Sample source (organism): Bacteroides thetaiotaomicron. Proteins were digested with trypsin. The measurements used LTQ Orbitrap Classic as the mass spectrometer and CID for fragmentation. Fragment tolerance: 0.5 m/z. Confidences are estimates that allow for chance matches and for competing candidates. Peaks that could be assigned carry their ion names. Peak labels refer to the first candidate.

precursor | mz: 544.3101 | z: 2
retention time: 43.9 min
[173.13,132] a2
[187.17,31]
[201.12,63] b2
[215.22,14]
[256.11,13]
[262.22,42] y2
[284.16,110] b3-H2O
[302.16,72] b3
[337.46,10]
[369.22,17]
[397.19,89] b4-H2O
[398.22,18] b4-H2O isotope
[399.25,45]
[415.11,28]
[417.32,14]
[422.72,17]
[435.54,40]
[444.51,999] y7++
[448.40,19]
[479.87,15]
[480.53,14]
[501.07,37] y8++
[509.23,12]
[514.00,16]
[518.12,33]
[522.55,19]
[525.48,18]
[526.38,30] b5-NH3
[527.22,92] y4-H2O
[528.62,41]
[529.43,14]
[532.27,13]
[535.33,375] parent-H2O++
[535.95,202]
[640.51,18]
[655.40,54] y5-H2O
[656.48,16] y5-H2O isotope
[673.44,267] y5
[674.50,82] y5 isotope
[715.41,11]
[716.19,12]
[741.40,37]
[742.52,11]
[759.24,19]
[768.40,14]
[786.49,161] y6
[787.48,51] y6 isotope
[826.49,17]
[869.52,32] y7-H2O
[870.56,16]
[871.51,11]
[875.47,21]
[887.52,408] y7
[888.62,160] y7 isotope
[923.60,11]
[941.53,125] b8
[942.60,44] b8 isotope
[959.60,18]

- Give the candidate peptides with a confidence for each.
  1. SITIKPWDK: very high, 99%

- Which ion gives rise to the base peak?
  At m/z 444.51: y7++, corresponding to the last 7 residues (TIKPWDK), charge 2+.

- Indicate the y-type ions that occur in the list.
  y2, y5, y6, y7 and y8.